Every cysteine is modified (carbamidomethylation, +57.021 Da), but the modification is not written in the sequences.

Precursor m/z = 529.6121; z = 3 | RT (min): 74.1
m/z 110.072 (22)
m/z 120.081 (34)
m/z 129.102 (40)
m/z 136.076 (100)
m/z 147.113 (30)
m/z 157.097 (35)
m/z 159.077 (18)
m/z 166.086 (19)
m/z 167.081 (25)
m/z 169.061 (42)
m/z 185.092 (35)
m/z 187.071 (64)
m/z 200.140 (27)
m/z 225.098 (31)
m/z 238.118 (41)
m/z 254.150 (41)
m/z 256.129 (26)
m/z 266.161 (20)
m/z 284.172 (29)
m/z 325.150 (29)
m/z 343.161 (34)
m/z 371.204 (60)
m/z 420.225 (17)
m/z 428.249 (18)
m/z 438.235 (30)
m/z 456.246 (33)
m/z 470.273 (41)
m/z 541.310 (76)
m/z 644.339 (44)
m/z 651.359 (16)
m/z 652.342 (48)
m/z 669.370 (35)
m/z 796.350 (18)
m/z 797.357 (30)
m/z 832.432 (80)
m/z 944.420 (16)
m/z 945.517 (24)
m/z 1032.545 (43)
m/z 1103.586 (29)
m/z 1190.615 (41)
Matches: {"EGIPSASLYQAVSHK": "99%"}
PTMs: none; Molecular formula: C70H111N19O23; Calculated mass: 1585.8100 Da; Error: +2.8 ppm; Matched intensity: 81%; Bond coverage: 13 of 14; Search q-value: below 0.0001; Measured neutral mass: 1585.814 Da
Ions assigned:
m/z 110.072 (22) [immonium H]
m/z 120.081 (34) [n/a]
m/z 129.102 (40) [y1-H2O]
m/z 136.076 (100) [immonium Y]
m/z 147.113 (30) [y1]
m/z 157.097 (35) [PS-CO internal]
m/z 159.077 (18) [a2]
m/z 166.086 (19) [n/a]
m/z 167.081 (25) [PS-H2O internal]
m/z 169.061 (42) [b2-H2O]
m/z 185.092 (35) [PS internal]
m/z 187.071 (64) [b2]
m/z 200.140 (27) [n/a]
m/z 225.098 (31) [SH internal]
m/z 238.118 (41) [PSA-H2O internal]
m/z 254.150 (41) [n/a]
m/z 256.129 (26) [PSA internal]
m/z 266.161 (20) [y2-H2O]
m/z 284.172 (29) [y2]
m/z 325.150 (29) [n/a]
m/z 343.161 (34) [PSAS internal]
m/z 371.204 (60) [y3]
m/z 420.225 (17) [n/a]
m/z 428.249 (18) [n/a]
m/z 438.235 (30) [n/a]
m/z 456.246 (33) [PSASL internal]
m/z 470.273 (41) [y4]
m/z 541.310 (76) [y5]
m/z 644.339 (44) [y12++]
m/z 651.359 (16) [y6-H2O]
m/z 652.342 (48) [y6-NH3]
m/z 669.370 (35) [y6]
m/z 796.350 (18) [n/a]
m/z 797.357 (30) [n/a]
m/z 832.432 (80) [y7]
m/z 944.420 (16) [n/a]
m/z 945.517 (24) [y8]
m/z 1032.545 (43) [y9]
m/z 1103.586 (29) [y10]
m/z 1190.615 (41) [y11]

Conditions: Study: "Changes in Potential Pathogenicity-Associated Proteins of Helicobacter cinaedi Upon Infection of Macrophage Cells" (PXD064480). Sample organism: Helicobacter cinaedi CCUG 18818 = ATCC BAA-847. The sample: strain: ATCC BAA-847. Peptides were generated by digestion with trypsin. These spectra were measured on Q Exactive HF.